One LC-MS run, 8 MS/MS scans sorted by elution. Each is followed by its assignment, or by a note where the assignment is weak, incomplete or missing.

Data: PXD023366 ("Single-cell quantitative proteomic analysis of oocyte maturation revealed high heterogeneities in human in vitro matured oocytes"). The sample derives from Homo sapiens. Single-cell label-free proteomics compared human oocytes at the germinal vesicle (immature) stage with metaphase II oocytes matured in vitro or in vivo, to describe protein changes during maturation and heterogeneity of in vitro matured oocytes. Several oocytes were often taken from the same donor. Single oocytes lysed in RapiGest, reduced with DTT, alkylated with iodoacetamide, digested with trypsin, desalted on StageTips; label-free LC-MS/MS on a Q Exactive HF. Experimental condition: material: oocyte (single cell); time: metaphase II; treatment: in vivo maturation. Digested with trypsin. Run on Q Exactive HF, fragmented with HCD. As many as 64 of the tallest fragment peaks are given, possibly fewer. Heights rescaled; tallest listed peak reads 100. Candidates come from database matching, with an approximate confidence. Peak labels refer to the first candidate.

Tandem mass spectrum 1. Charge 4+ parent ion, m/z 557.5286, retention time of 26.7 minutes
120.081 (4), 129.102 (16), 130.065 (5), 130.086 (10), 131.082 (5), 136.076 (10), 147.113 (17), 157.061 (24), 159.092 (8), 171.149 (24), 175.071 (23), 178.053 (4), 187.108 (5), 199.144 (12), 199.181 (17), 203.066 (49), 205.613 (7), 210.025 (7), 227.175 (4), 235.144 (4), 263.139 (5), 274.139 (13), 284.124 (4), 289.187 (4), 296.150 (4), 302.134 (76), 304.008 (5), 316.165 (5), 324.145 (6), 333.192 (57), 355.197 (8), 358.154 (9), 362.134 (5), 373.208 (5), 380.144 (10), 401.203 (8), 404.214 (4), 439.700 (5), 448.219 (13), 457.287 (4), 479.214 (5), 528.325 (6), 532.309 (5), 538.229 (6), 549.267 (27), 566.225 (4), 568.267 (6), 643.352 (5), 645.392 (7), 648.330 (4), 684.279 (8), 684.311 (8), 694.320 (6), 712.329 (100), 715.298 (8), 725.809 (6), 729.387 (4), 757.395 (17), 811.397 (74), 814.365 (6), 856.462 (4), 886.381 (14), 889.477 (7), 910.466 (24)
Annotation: 147.113 [y1 +K] | 289.187 [y3 +AA] | 404.214 [y4 +D] | 532.309 [y5 +K] | 645.392 [y6 +L] | 694.320 [b20^3+] | 129.102 [y1-H2O] | 130.086 [y1-NH3] | 811.397 [y16-H2O^2+] | 120.081 [immonium F]
Call: M(+15.99)PFPVN(-17.03)HGASSEDTLLKDAAK
Probability correct: 30%
Lower-ranked matches: none in contention

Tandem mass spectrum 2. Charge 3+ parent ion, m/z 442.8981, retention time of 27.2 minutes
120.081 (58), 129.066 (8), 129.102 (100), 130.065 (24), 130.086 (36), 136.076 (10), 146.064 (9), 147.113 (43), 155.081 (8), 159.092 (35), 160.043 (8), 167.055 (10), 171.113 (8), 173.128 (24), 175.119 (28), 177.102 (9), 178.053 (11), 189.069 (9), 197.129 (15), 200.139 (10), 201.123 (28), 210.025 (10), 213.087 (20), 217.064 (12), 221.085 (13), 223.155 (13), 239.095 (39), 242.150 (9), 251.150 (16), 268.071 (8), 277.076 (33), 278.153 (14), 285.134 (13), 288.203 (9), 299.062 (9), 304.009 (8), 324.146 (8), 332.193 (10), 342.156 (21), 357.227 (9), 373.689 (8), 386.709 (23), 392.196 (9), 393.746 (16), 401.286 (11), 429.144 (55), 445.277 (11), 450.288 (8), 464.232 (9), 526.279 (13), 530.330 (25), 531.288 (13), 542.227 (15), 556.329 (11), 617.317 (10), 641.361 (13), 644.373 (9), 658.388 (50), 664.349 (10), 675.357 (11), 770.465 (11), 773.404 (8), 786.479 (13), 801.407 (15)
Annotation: 147.113 [y1 +K] | 278.153 [y2 +M] | 464.232 [y3 +W] | 664.349 [y5 +SL] | 801.407 [y6 +H] | 129.066 [b2 +AG] | 526.279 [b5 +FHI] | 129.102 [y1-H2O] | 130.086 [y1-NH3] | 342.156 [int. GFH] | 120.081 [immonium F] | 159.092 [immonium W]
Call: AGFHIHSLWMK
Probability correct: 99%
Lower-ranked matches: none in contention

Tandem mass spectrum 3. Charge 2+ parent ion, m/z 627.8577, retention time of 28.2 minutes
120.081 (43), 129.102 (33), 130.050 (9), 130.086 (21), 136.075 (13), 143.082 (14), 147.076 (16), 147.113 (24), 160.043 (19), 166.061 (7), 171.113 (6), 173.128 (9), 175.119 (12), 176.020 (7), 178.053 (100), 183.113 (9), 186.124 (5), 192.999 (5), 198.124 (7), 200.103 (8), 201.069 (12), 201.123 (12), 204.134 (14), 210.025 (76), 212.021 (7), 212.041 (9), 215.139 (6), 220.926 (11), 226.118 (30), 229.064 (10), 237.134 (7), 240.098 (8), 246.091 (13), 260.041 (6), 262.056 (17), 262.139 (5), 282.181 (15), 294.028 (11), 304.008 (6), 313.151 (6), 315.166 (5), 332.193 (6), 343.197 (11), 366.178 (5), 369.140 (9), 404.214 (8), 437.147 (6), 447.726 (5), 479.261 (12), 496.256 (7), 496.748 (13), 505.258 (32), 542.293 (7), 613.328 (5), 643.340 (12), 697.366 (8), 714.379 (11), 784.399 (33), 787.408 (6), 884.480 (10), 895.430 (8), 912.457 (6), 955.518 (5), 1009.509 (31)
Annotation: 147.076 [y1 +Q] | 343.197 [y3 +PV] | 643.340 [y6 +GKD] | 714.379 [y7 +A] | 884.480 [y9 +GL] | 955.518 [y10 +A] | 201.123 [b2 +VT] | 130.050 [y1-NH3] | 183.113 [b2-H2O] | 282.181 [b3-H2O] | 173.128 [a2]
Call: VTVAGLAGKDPVQ
Probability correct: 90%
Lower-ranked matches: none in contention

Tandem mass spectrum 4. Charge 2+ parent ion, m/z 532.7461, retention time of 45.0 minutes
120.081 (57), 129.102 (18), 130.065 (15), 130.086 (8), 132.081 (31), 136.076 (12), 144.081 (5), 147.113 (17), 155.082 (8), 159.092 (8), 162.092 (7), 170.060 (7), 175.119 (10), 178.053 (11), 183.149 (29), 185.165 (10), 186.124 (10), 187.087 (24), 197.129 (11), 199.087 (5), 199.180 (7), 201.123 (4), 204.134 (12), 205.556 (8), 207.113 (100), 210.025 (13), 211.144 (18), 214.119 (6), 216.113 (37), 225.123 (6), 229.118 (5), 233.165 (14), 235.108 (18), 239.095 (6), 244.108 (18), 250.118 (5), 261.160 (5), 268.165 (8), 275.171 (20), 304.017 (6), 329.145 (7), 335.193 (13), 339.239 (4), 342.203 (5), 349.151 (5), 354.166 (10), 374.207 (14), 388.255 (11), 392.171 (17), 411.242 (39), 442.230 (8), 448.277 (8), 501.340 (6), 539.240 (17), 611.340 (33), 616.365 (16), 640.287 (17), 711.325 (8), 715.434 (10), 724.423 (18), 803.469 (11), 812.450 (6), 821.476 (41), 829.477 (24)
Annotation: 175.119 [y1 +R] | 392.171 [y3 +GC(+57.02)] | 539.240 [y4 +F] | 640.287 [y5 +T] | 711.325 [y6 +A] | 225.123 [b2 +E(-18.01)L] | 354.166 [b3 +E] | 207.113 [b2-H2O] | 197.129 [a2] | 120.081 [immonium F]
Call: E(-18.01)LEATFGC(+57.02)R
Probability correct: 35%
Lower-ranked matches: none in contention

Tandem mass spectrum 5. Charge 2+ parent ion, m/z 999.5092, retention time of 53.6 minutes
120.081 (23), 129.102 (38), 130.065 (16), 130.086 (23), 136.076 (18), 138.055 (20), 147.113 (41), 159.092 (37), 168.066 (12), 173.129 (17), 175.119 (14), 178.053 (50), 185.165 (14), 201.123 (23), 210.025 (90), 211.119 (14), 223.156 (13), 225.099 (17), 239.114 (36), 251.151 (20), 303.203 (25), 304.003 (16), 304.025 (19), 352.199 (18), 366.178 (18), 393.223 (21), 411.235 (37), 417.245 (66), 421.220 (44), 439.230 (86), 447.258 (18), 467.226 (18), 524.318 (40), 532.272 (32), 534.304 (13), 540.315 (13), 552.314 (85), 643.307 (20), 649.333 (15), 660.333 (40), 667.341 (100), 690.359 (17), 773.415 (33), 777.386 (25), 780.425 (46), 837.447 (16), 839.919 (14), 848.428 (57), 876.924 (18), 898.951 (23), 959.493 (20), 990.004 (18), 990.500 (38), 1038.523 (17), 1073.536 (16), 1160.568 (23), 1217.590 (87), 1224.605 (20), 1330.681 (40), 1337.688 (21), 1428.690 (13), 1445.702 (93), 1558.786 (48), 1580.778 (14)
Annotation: 147.113 [y1 +K] | 303.203 [y3 +GV] | 417.245 [y4 +N] | 532.272 [y5 +D] | 660.333 [y6 +Q] | 773.415 [y7 +L] | 959.493 [y8 +W] | 1073.536 [y9 +N] | 1160.568 [y10 +S] | 1217.590 [y11 +G] | 1330.681 [y12 +L] | 1445.702 [y13 +D] | 1558.786 [y14 +L] | 848.428 [y15^2+ +H] | 898.951 [y16^2+ +T] | 201.123 [b2 +SL] | 439.230 [b4 +TH] | 552.314 [b5 +L] | 667.341 [b6 +D] | 780.425 [b7 +L] | 837.447 [b8 +G] | 1038.523 [b10 +SN] | 1224.605 [b11 +W] | 1337.688 [b12 +L] | 1580.778 [b14 +QD] | 129.102 [y1-H2O] | 130.086 [y1-NH3] | 643.307 [y6-NH3] | 839.919 [y15-NH3^2+] | 421.220 [b4-H2O] | 534.304 [b5-H2O] | 649.333 [b6-H2O] | 173.129 [a2] | 411.235 [a4] | 524.318 [a5] | 990.004 [prec-H2O^2+] | 990.500 [prec-NH3^2+] | 211.119 [int. TH-CO] | 223.156 [int. HL-CO] | 239.114 [int. TH] | 251.151 [int. HL] | 352.199 [int. LTH] | 366.178 [int. HLD] | 467.226 [int. THLD] | 159.092 [immonium W]
Call: SLTHLDLGSNWLQDNGVK picked at isotope +1
Probability correct: 99%
Lower-ranked matches: none in contention

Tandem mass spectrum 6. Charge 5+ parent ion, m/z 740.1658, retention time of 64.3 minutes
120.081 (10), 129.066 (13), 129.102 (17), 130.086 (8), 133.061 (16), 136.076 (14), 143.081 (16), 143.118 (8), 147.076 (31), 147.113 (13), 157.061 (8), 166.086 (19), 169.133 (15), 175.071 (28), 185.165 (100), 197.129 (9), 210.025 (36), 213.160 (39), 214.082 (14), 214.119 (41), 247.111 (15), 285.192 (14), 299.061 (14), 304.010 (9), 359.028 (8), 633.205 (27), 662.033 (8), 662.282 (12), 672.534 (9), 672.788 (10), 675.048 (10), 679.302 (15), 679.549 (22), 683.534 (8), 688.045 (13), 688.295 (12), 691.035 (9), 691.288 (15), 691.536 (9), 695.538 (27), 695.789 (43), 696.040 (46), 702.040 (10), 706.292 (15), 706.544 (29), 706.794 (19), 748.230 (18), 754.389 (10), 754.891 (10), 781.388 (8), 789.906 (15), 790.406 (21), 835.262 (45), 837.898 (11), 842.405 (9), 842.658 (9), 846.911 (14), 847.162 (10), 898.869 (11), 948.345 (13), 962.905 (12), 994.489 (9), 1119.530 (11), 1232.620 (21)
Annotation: 147.113 [y1 +K] | 754.389 [y13^2+] | 789.906 [y14^2+ +A] | 143.081 [b2 +AA] | 214.119 [b3 +A] | 129.102 [y1-H2O] | 130.086 [y1-NH3] | 781.388 [y14-NH3^2+] | 846.911 [y15-NH3^2+] | 120.081 [immonium F] | 754.891 [y13^2+ M+1] | 790.406 [y14^2+ M+1]
Call: AAAVPVEFQEHHLSEVQN(+0.98)MASEEKLEQVLSSMK
Probability correct: 40%
Lower-ranked matches: AAAVPVEFQEHHLSEVQNMASEEKLEQVLSSMK picked at isotope +1, 5%; AAAVPVEFQ(+0.98)EHHLSEVQNMASEEKLEQVLSSMK, 5%; AAAVPVEFQEHHLSEVQ(+0.98)NMASEEKLEQVLSSMK, 5%

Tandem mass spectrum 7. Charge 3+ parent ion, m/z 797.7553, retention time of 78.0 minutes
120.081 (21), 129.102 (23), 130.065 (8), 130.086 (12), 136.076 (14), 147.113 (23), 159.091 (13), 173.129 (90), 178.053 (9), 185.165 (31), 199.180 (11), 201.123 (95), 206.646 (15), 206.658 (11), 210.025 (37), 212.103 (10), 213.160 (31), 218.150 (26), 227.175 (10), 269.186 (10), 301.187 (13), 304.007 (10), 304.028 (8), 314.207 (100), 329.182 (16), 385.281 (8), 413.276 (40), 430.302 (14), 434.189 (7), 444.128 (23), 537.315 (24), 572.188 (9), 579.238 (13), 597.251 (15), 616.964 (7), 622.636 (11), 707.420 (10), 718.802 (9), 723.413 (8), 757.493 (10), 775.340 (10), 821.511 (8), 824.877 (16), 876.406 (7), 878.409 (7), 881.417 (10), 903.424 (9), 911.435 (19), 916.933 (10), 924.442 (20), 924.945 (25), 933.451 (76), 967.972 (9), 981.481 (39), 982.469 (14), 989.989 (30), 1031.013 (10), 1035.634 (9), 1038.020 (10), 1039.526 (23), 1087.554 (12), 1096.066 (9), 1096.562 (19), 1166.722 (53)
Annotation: 147.113 [y1 +K] | 218.150 [y2 +A] | 430.302 [y4 +LV] | 933.451 [y18^2+] | 989.989 [y19^2+ +I] | 1039.526 [y20^2+ +V] | 1096.066 [y21^2+ +L] | 201.123 [b2 +SL] | 314.207 [b3 +L] | 413.276 [b4 +V] | 129.102 [y1-H2O] | 130.086 [y1-NH3] | 876.406 [y17-NH3^2+] | 924.442 [y18-H2O^2+] | 924.945 [y18-NH3^2+] | 981.481 [y19-NH3^2+] | 1031.013 [y20-NH3^2+] | 1087.554 [y21-NH3^2+] | 173.129 [a2] | 385.281 [a4] | 185.165 [int. LV-CO] | 199.180 [int. LL-CO] | 212.103 [int. PN] | 213.160 [int. LV] | 227.175 [int. LL] | 329.182 [int. NTL] | 1096.562 [y21^2+ M+1]
Call: SLLVIPNTLAVNAAQDSTDLVAK, carrying a potassium ion in place of a proton (+37.956 Da) at an undetermined site
Probability correct: 40%
Lower-ranked matches: none in contention

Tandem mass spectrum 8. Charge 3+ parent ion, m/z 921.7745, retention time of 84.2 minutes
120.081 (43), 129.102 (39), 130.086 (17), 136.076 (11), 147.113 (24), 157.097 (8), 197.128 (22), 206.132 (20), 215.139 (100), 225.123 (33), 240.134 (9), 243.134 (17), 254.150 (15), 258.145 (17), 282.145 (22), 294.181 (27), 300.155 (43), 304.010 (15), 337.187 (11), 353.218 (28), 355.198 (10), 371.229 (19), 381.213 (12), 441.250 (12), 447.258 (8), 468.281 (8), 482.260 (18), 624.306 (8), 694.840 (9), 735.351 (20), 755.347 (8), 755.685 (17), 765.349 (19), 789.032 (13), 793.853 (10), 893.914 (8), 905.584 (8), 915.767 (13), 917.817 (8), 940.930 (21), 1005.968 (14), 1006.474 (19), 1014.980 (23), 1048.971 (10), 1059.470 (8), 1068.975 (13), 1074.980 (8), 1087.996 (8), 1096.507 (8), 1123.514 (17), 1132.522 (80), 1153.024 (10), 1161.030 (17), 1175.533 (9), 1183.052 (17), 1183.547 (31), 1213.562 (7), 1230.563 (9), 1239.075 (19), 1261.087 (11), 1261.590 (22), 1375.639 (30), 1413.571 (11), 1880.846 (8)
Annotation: 147.113 [y1 +K] | 294.181 [y2 +F] | 441.250 [y3 +F] | 735.351 [y5 +YM] | 1413.571 [y11] | 1880.846 [y16] | 940.930 [y16^2+] | 1132.522 [y20^2+] | 1183.052 [y21^2+ +T] | 1261.087 [y23^2+ +GV] | 243.134 [b2 +EI] | 300.155 [b3 +G] | 129.102 [y1-H2O] | 130.086 [y1-NH3] | 1074.980 [y19-H2O^2+] | 1123.514 [y20-H2O^2+] | 225.123 [b2-H2O] | 282.145 [b3-H2O] | 381.213 [b4-H2O] | 482.260 [b5-H2O] | 215.139 [a2] | 915.767 [prec-H2O^3+] | 157.097 [int. GV] | 240.134 [int. GVT-H2O] | 258.145 [int. GVT] | 355.198 [int. GVTP] | 371.229 [int. IGVT] | 468.281 [int. PGSII] | 120.081 [immonium F] | 136.076 [immonium Y] | 1183.547 [y21^2+ M+1] | 1261.590 [y23^2+ M+1]
Call: EIGVTPASQPGSIIPNSNLDYMFFK and a calcium ion in place of two protons (+37.947 Da), position not fixed by the fragments
Probability correct: 40%
Lower-ranked matches: none in contention